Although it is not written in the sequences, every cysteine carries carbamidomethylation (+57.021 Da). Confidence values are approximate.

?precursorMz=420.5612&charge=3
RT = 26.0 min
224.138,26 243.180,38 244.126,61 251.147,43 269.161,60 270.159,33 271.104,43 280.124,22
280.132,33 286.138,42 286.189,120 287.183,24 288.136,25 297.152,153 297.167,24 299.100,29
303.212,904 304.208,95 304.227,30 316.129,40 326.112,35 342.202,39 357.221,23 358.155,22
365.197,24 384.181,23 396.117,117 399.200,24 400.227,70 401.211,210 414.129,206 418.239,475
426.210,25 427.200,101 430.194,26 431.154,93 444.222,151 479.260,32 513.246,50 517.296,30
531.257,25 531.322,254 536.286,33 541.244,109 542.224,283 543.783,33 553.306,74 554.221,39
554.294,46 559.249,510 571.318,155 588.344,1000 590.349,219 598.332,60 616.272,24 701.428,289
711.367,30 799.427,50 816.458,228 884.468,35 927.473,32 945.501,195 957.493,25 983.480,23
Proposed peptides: {"KWEDIGLDKR": 0.99}
Chemical formula: C56H90N16O17; Monoisotopic mass: 1258.6670 Da; Observed mass: 1258.662 Da
Peaks accounted for:
224.138,26 [none] 243.180,38 [none] 244.126,61 [internal DK] 251.147,43 [none] 269.161,60 [none] 270.159,33 [none] 271.104,43 [none] 280.124,22 [none]
280.132,33 [none] 286.138,42 [internal DIG] 286.189,120 [y_2-NH3] 287.183,24 [a_2] 288.136,25 [none] 297.152,153 [none] 297.167,24 [b_2-H2O] 299.100,29 [none]
303.212,904 [y_2] 304.208,95 [none] 304.227,30 [none] 316.129,40 [internal WE] 326.112,35 [none] 342.202,39 [none] 357.221,23 [none] 358.155,22 [none]
365.197,24 [none] 384.181,23 [none] 396.117,117 [none] 399.200,24 [none] 400.227,70 [y_3-H2O] 401.211,210 [y_3-NH3] 414.129,206 [none] 418.239,475 [y_3]
426.210,25 [b_3-H2O] 427.200,101 [b_3-NH3] 430.194,26 [none] 431.154,93 [internal WED] 444.222,151 [b_3] 479.260,32 [none] 513.246,50 [none] 517.296,30 [none]
531.257,25 [a_4] 531.322,254 [y_4] 536.286,33 [none] 541.244,109 [b_4-H2O] 542.224,283 [b_4-NH3] 543.783,33 [none] 553.306,74 [none] 554.221,39 [none]
554.294,46 [none] 559.249,510 [b_4] 571.318,155 [y_5-NH3] 588.344,1000 [y_5] 590.349,219 [none] 598.332,60 [none] 616.272,24 [none] 701.428,289 [y_6]
711.367,30 [none] 799.427,50 [y_7-NH3] 816.458,228 [y_7] 884.468,35 [none] 927.473,32 [none] 945.501,195 [y_8] 957.493,25 [none] 983.480,23 [none]

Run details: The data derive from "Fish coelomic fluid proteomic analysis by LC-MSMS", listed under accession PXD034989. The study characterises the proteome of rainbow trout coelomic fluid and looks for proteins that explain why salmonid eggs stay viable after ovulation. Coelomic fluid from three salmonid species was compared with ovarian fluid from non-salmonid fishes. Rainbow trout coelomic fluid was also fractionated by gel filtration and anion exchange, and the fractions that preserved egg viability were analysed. The peptides result from digestion with trypsin. Instrument of acquisition: timsTOF Pro.